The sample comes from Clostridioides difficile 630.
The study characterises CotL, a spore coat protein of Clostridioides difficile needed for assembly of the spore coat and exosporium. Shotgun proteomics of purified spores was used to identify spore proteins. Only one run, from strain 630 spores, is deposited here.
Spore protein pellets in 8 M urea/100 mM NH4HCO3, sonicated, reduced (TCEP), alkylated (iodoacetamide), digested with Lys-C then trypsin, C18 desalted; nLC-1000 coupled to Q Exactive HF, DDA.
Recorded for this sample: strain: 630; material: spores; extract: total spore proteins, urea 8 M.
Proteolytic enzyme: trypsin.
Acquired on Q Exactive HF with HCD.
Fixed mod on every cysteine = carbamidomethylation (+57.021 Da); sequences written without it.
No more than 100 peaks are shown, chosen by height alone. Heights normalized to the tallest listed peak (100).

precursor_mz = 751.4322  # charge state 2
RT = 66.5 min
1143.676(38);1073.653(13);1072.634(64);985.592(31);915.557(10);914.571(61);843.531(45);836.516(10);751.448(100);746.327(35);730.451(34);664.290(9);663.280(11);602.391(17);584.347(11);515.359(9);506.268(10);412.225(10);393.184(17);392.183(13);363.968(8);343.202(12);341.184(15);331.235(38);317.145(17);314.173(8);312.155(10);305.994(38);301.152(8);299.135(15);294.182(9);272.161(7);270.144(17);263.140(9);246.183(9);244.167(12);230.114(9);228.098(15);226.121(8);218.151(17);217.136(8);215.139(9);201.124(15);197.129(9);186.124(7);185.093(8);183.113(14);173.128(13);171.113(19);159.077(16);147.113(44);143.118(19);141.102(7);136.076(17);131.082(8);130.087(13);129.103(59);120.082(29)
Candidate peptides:
1) LSSAASAAIQSAIIAK: 0.99
Mods: none
Molecular formula: C65H116N18O22
Calculated mass: 1500.8512 Da
Mass error: -0.9 ppm
Explained intensity: 54%
Cleavages seen: 12 of 15
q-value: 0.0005
Measured neutral mass: 1500.850 Da
Order not fixed by the main ion series: L1-S2, S3-A4, A12-I13
Peaks accounted for: 1072.634: y11, 914.571: y9, 129.103: y1-H2O, 843.531: y8, 147.113: y1, 1143.676: y12, 331.235: y3, 730.451: y7, 985.592: y10, 218.151: y2, 317.145: internal-SSAA, 270.144: b3-H2O, 602.391: y6, 159.077: internal-SA, 201.124: b2, 341.184: b4-H2O, 183.113: b2-H2O, 173.128: a2, 130.087: y1-NH3, 412.225: b5-H2O, 230.114: internal-SAA, 515.359: y5, 301.152: internal-AASA, 131.082: internal-SA-CO, 272.161: internal-SAI